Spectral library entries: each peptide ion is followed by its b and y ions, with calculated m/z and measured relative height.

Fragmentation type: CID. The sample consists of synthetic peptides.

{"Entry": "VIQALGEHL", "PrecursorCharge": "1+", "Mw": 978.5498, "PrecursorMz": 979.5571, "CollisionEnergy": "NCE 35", "peak_mz": [341.218,398.203,412.255,455.225,525.340,568.309,582.361,639.346,711.404,767.405,848.462,880.489], "rel_int": [5,3,8,24,7,18,8,24,29,10,100,2], "assignment": ["b3","y3","b4","y4","b5","y5","b6","y6","b7","y7","b8","y8"]}

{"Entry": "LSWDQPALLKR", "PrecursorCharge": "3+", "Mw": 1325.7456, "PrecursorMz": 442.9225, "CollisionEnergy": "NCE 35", "peak_mz": [152.111,175.119,201.123,208.653,300.713,303.214,349.240,387.203,416.298,502.230,529.382,563.822,576.824,600.419,607.338,630.288,697.472,727.341,798.378,825.531,911.462,940.557,1024.546], "rel_int": [1,1,34,1,1,1,4,1,3,4,3,100,1,2,83,1,6,1,1,1,1,1,1], "assignment": ["y2 2+","y1","b2","y3 2+","y5 2+","y2","y6 2+","b3","y3","b4","y4","y9 2+","b10 2+","y5","y10 2+","b5","y6","b6","b7","y7","b8","y8","b9"]}

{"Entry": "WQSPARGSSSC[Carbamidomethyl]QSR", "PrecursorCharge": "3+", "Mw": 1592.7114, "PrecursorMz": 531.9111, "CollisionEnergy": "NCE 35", "peak_mz": [175.119,262.151,275.624,315.145,319.140,362.656,390.210,392.198,402.177,406.172,434.683,435.714,479.230,499.230,522.747,548.252,550.240,570.267,596.778,602.762,637.272,640.294,666.791,704.323,724.304,726.368,783.390,811.336,868.358,870.422,957.454,1095.496,1192.549,1204.516], "rel_int": [1,1,1,14,1,1,2,1,12,1,1,1,3,11,15,1,2,1,16,1,3,100,2,11,4,1,1,1,1,1,1,1,1,1], "assignment": ["y1","y2","y4 2+","b2","y5 2+","y6 2+","y3","b7 2+","b3","y7 2+","y8 2+","b8 2+","b9 2+","b4","b10 2+","y10 2+","y4","b5","y11 2+","b11 2+","y5","y12 2+","b12 2+","y13 2+","y6","b6","b7","y7","y8","b8","b9","y10","y11","b11"]}

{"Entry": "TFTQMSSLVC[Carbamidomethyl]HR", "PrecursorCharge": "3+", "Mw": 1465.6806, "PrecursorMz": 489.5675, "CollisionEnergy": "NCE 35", "peak_mz": [175.119,236.608,249.123,286.142,312.178,342.684,350.171,386.200,429.716,472.209,478.230,495.236,559.266,571.277,609.790,683.324,684.361,696.302,771.393,783.334,858.425,896.418,989.466], "rel_int": [1,1,9,1,1,1,1,1,2,5,9,2,6,2,100,3,1,1,1,1,1,1,1], "assignment": ["y1","y3 2+","b2","y4 2+","y2","y5 2+","b3","y6 2+","y7 2+","y3","b4","y8 2+","y9 2+","y4","y10 2+","y11 2+","y5","b6","y6","b7","y7","b8","y8"]}

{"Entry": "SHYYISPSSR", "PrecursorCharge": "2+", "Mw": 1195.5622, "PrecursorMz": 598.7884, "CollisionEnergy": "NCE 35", "peak_mz": [175.119,225.098,262.151,267.138,323.680,349.183,376.174,388.162,405.211,424.701,446.236,468.217,486.743,533.268,551.225,555.272,646.352,664.309,751.341,809.415,848.394,935.426,972.479,1022.458,1109.537], "rel_int": [1,47,1,1,1,1,1,48,1,1,18,1,1,51,22,11,39,24,9,75,1,1,100,1,1], "assignment": ["y1","b2","y2","y5 2+","y6 2+","y3","b6 2+","b3","y7 2+","b7 2+","y4","b8 2+","y8 2+","y5","b4","y9 2+","y6","b5","b6","y7","b7","b8","y8","b9","y9"]}

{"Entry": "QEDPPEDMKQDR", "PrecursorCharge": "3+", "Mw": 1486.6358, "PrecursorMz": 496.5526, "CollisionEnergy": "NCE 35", "peak_mz": [175.119,209.606,258.108,273.653,290.146,339.174,396.687,418.204,461.208,470.188,509.735,535.727,546.299,558.261,567.241,615.775,657.269,677.340,680.296,696.284,792.367,811.310,921.409,942.351], "rel_int": [4,1,2,1,1,53,15,6,5,1,72,1,2,100,1,40,3,1,3,1,1,2,1,1], "assignment": ["y1","y3 2+","b2","y4 2+","y2","y5 2+","y6 2+","y3","y7 2+","b4","y8 2+","b9 2+","y4","y9 2+","b5","y10 2+","b11 2+","y5","y11 2+","b6","y6","b7","y7","b8"]}

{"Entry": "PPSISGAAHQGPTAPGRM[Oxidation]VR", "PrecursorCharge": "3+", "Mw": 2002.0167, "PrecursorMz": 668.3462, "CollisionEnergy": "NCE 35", "peak_mz": [195.113,211.115,274.187,282.145,289.166,366.203,395.229,401.721,409.711,421.223,452.245,473.741,482.261,500.771,502.251,529.282,539.282,550.778,577.324,593.311,601.302,610.320,634.345,661.841,681.357,685.347,697.359,731.398,732.878,761.389,791.908,802.435,804.905,818.416,861.447,865.426,904.963,914.960,946.474,953.489,1000.536,1003.496,1057.557,1185.616,1272.633], "rel_int": [3,1,2,8,1,3,10,2,3,1,3,3,7,5,7,19,7,4,4,18,11,6,5,20,3,2,18,2,14,43,5,2,100,10,24,6,74,7,6,92,1,2,2,1,1], "assignment": ["b2","y3 2+","y2","b3","y4 2+","y6 2+","b4","y7 2+","b9 2+","y3","y8 2+","b10 2+","b5","y9 2+","b11 2+","y10 2+","b6","b12 2+","y4","y11 2+","b13 2+","b7","y5","y12 2+","b8","b15 2+","y13 2+","y6","y14 2+","y15 2+","b17 2+","y7","y16 2+","b9","y17 2+","b18 2+","y18 2+","b19 2+","b10","y19 2+","y9","b11","y10","y11","b14"]}

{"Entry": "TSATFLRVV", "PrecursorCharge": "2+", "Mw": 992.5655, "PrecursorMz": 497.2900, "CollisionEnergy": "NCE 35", "peak_mz": [189.087,217.155,260.124,317.208,361.172,367.732,373.256,389.216,403.250,438.751,446.766,486.340,508.240,621.324,633.408,734.456,777.425,805.493,876.494,892.525], "rel_int": [28,34,8,4,30,6,55,27,20,100,8,86,16,23,69,71,61,66,21,3], "assignment": ["b2","y2","b3","y5 2+","b4","y6 2+","y3","b7 2+","y7 2+","b8 2+","y8 2+","y4","b5","b6","y5","y6","b7","y7","b8","y8"]}

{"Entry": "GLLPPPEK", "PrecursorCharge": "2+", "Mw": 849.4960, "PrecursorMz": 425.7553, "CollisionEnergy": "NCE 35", "peak_mz": [147.113,171.113,235.634,276.155,284.160,284.197,340.703,373.208,381.250,397.245,470.261,478.302,567.314,575.355,680.398,704.398], "rel_int": [1,8,1,1,45,45,39,1,1,1,2,1,100,1,9,1], "assignment": ["y1","b2","y4 2+","y2","y5 2+","b3","y6 2+","y3","b4","y7 2+","y4","b5","y5","b6","y6","b7"]}

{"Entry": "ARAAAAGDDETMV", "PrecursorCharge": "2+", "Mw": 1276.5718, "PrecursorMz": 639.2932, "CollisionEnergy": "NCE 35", "peak_mz": [228.146,249.127,256.651,285.161,299.183,350.174,370.220,400.188,441.257,464.710,479.217,512.294,515.233,569.315,580.754,594.244,684.342,709.271,766.292,799.369,837.329,908.367,928.412,979.404,1029.460,1050.441,1160.500], "rel_int": [1,10,1,2,3,3,5,3,11,2,4,13,25,4,100,9,6,1,7,4,9,8,19,2,45,2,3], "assignment": ["b2","y2","b6 2+","b7 2+","b3","y3","b4","b9 2+","b5","b10 2+","y4","b6","b11 2+","b7","b12 2+","y5","b8","y6","y7","b9","y8","y9","b10","y10","b11","y11","b12"]}